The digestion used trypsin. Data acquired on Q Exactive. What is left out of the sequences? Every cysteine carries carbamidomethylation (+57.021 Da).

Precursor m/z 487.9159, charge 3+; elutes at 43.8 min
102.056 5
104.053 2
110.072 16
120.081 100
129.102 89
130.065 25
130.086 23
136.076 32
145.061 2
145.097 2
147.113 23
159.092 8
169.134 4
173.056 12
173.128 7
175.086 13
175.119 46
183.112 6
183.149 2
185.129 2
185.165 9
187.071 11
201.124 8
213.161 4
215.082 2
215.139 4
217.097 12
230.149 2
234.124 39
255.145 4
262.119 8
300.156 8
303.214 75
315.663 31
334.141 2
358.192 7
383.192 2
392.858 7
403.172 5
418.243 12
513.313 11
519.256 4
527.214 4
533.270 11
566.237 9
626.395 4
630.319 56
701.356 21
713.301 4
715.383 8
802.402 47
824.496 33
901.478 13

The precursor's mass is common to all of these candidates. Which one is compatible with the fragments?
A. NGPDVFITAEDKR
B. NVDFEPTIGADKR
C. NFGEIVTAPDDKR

C
Matched b and y ions: 3 for A, 3 for B and 10 for C.

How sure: 99%
Peak identities: 175.119 -> y1; 303.214 -> y2; 418.243 -> y3; 533.270 -> y4; 630.319 -> y5; 315.663 -> y5²⁺; 701.356 -> y6; 802.402 -> y7; 901.478 -> y8; 262.119 -> b2; 234.124 -> a2; 173.128 -> internal-VT-CO; 183.112 -> internal-VT-H2O; 185.165 -> internal-IV-CO; 187.071 -> internal-GE; 201.124 -> internal-VT; 213.161 -> internal-IV; 300.156 -> internal-GEI; 334.141 -> internal-FGE; 102.056 -> imm(E); 120.081 -> imm(F)